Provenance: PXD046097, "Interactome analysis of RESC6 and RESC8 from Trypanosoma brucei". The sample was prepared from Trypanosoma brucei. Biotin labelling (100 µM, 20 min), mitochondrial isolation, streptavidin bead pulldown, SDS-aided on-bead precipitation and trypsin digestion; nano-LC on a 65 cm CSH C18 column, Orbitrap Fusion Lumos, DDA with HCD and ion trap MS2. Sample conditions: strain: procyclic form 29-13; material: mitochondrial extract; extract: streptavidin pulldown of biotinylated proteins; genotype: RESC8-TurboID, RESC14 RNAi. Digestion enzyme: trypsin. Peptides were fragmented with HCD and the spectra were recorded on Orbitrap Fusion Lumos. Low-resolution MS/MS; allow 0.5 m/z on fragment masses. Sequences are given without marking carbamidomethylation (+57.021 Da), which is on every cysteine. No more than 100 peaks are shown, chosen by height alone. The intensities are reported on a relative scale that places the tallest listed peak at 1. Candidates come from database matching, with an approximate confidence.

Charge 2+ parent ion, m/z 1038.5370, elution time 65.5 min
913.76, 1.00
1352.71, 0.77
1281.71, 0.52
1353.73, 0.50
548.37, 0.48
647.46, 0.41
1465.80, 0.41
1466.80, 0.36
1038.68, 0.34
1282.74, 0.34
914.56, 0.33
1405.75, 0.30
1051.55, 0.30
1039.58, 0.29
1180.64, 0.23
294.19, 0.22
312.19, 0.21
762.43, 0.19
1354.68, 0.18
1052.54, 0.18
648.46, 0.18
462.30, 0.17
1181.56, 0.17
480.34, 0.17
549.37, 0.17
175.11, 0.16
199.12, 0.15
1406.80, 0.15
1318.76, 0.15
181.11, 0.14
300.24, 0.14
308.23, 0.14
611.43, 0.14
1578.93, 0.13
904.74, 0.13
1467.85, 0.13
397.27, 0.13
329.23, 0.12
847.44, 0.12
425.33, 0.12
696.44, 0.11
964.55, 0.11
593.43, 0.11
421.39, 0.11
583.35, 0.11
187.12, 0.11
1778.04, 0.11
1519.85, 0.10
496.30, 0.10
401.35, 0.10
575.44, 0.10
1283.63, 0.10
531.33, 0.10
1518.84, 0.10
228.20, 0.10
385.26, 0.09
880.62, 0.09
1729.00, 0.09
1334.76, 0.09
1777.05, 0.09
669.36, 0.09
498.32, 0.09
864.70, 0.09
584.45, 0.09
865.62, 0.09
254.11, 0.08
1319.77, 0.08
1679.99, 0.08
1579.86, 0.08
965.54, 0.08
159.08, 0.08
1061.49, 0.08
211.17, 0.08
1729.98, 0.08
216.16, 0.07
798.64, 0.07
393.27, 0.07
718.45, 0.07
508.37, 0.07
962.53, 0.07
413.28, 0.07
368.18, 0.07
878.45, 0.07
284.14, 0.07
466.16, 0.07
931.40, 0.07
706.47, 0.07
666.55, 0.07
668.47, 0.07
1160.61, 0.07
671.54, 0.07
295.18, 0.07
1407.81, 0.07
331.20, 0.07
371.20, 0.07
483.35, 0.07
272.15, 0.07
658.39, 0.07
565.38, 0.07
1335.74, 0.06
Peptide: EGLPTLLATESSDDVPYIR - high
Modifications: none | Calculated monoisotopic mass: 2075.0423 Da | Bond coverage: 14 of 18 | Protein: EF-hand domain-containing protein (Tb10.6k15.2540, Q38AG4) | Precursor neutral mass: 2075.059 Da
Annotation: 159.08 a2 | 175.11 y1 | 187.12 b2 | 272.15 a3 | 300.24 b3 | 397.27 b4 | 480.34 b5-H2O | 498.32 b5 | 531.33 y4-NH3 | 548.37 y4 | 549.37 y4 13C | 583.35 a6 | 593.43 b6-H2O | 611.43 b6 | 647.46 y5 | 648.46 y5 13C | 696.44 a7 | 706.47 b7-H2O | 762.43 y6 | 878.45 b9-H2O | 964.55 y8 | 965.54 y8 13C | 1051.55 y9 | 1052.54 y9 13C | 1180.64 y10 | 1181.56 y10 13C | 1281.71 y11 | 1282.74 y11 13C | 1334.76 y12-H2O | 1352.71 y12 | 1353.73 y12 13C | 1465.80 y13 | 1466.80 y13 13C | 1578.93 y14 | 1579.86 y14 13C | 1679.99 y15 | 1777.05 y16 | 1778.04 y16 13C